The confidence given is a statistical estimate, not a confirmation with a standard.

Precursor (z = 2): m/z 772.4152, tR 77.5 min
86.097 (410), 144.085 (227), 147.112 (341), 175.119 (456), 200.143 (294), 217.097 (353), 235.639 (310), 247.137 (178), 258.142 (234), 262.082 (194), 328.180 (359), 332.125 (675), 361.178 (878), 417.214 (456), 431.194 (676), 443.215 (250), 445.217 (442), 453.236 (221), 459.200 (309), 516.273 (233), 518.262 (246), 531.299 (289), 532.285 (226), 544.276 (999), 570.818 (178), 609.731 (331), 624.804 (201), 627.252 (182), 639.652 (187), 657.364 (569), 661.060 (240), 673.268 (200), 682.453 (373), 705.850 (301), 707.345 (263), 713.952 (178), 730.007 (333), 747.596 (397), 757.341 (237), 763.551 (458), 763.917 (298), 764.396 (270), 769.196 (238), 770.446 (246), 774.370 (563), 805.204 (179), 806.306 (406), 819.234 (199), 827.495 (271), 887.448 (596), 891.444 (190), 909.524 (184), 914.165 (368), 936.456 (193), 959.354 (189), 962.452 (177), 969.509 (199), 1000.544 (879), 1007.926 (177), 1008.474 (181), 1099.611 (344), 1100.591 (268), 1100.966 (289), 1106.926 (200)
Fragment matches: imm L/I (86.097), y1 (175.119), b2 (217.097), b3 (332.125), y3 (361.178), a4 (417.214), internal CDLV (431.194), b4 (445.217), b5 (544.276), b6 (657.364), y13-NH3 2+ (707.345), y7-NH3 (757.341), b7 (770.446), y7 (774.370), y8 (887.448), y9 (1000.544), y10 (1099.611)
Proposed sequence: ICDLVLINEVAGER
Est. probability: 99%
Calculated monoisotopic mass: 1542.8076 Da | Error: +5.4 ppm | Cleavages seen: 8 of 13 | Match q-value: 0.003 | From protein: Putative aldo-keto reductase 1 (L484_024588, W9RQW4) | Precursor neutral mass: 1542.816 Da | Stretches of unproven order: I1-C2, N8-A11, G12-E13

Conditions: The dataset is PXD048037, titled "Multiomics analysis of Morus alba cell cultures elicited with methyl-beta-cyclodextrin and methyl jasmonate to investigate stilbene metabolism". In terms of species, the sample is from Morus alba. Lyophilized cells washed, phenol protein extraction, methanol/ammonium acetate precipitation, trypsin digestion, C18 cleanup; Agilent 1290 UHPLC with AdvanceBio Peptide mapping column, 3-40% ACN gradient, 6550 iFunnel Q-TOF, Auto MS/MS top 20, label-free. The sample: material: suspension culture cells; extract: total protein, phenol extraction, tryptic digest. Proteins were subjected to digestion with trypsin. The fragmentation method was CID, and the measurements were made on 6550 iFunnel Q-TOF LC/MS.